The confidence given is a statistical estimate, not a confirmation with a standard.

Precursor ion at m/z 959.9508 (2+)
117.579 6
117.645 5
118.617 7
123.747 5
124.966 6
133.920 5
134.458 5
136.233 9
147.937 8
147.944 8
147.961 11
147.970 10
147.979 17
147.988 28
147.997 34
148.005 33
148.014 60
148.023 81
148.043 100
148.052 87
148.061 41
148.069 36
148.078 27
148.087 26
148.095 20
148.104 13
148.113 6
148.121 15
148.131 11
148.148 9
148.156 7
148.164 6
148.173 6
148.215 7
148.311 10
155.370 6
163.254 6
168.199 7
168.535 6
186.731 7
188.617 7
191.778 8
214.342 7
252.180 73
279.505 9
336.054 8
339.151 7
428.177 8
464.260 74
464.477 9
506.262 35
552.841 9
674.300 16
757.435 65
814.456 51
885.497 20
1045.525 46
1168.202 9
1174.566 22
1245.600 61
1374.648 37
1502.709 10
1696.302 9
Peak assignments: y4 at 464.260, y2 at 252.180, y7 at 757.435, y12 at 1245.600, y8 at 814.456, y10 at 1045.525, y13 at 1374.648, int. PPVPD at 506.262, y11 at 1174.566, y9 at 885.497, b6 at 674.300, y14 at 1502.709
Suggested sequence: VTDTQEAEC[+57.0215]AGPPVPDPK[+8.0142]
Confidence: very high, 99%
Alternative assignments: -
Mods: carbamidomethylation on C9 and a heavy SILAC label on K18 | Chemical formula: C74[13C]6H127N19[15N]2O31S | Monoisotopic mass: 1917.8870 Da | Error: +0.0 ppm | Intensity explained: 36% | Bond coverage: 10 of 17 | Organism: Homo sapiens | Order not shown by the fragments: V1-T4, P12-V14, P15-D16, P17-K18

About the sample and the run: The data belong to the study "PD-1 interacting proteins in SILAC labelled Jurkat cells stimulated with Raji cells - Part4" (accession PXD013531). The sample was prepared from Homo sapiens. The sample: strain: Jurkat T cells with heavy-labelled Raji B cells; material: PD-1-OST affinity-purified complexes from cell lysate; extract: Strep-Tactin affinity purification. The proteins underwent trypsin digestion. The mass spectrometer used for acquisition was Orbitrap Fusion Lumos. These are deconvoluted peaks, so an ion of higher charge, the precursor included, can appear at its 1+ m/z.